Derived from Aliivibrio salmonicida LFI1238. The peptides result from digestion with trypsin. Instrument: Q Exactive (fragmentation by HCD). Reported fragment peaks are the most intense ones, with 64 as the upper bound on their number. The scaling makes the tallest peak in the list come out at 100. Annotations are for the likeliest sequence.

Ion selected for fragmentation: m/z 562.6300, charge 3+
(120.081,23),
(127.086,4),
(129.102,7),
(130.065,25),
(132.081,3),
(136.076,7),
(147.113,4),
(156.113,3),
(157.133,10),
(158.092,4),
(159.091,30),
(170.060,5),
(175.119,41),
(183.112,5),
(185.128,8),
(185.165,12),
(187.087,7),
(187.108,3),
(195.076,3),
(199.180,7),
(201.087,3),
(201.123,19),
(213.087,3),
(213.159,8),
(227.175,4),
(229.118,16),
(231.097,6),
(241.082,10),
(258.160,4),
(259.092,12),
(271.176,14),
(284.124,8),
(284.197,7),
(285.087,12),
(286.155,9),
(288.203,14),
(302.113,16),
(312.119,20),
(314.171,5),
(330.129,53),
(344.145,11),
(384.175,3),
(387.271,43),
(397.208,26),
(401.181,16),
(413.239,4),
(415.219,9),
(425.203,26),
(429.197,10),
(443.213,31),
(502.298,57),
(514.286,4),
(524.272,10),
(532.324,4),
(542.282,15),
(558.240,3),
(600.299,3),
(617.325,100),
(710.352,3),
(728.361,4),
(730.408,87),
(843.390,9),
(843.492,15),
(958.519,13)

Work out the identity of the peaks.
175.119 [y1+ +R]; 288.203 [y2+ +I]; 387.271 [y3+ +V]; 502.298 [y4+ +D]; 617.325 [y5+ +D]; 730.408 [y6+ +L]; 843.492 [y7+ +I]; 958.519 [y8+ +D]; 259.092 [b2+ +EE]; 330.129 [b3+ +A]; 443.213 [b4+ +I]; 542.282 [b5+ +V]; 728.361 [b6+ +W]; 843.390 [b7+ +D]; 158.092 [y1-NH3+]; 271.176 [y2-NH3+]; 600.299 [y5-NH3+]; 241.082 [b2-H2O+]; 312.119 [b3-H2O+]; 425.203 [b4-H2O+]; 524.272 [b5-H2O+]; 710.352 [b6-H2O+]; 231.097 [a2+]; 415.219 [a4+]; 514.286 [a5+]; 157.133 [internal AI-CO]; 185.128 [internal AI]; 185.165 [internal IV-CO]; 199.180 [internal IL-CO]; 201.087 [internal EA]; 201.123 [internal DI-CO]; 213.159 [internal IV]; 227.175 [internal IL]; 229.118 [internal DI]; 258.160 [internal VW-CO]; 284.197 [internal AIV]; 286.155 [internal VW]; 302.113 [internal WD]; 314.171 [internal EAI]; 344.145 [internal LDD]; 401.181 [internal VWD]; 413.239 [internal EAIV]; 159.091 [imm(W)]

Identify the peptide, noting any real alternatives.
EEAIVWDILDDVIR (very strong, 99%)

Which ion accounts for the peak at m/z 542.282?
It is b5+ at m/z 542.282: the first 5 residues (EEAIV), charge 1+.

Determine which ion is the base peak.
That peak, m/z 617.325, is y5+: the last 5 residues (DDVIR), charge 1+.

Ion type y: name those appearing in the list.
y1, y2, y3, y4, y5, y6, y7 and y8.

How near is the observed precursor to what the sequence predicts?
Referenced to the computed m/z of 562.6297, the error is +0.6 ppm.